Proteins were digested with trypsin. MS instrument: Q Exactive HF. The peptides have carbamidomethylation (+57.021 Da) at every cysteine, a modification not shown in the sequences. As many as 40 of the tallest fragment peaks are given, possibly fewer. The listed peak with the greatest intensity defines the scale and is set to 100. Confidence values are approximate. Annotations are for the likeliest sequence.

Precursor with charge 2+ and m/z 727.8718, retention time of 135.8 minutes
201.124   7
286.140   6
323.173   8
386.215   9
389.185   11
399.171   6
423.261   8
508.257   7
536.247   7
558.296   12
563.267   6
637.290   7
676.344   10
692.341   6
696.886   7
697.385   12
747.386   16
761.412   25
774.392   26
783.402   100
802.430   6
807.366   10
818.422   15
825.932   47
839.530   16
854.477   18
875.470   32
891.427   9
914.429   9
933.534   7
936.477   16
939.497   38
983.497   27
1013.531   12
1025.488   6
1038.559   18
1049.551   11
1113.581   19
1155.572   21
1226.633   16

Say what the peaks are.
a2 201.124; b3 286.140; int PQY 389.185; b4-H2O 399.171; int PQYF 536.247; y4 558.296; y6 783.402; y8 939.497; y9 1038.559; y11 1226.633

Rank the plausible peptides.
EVGMVGVPQYFTK
Estimated probability: 99%
Also possible: n/a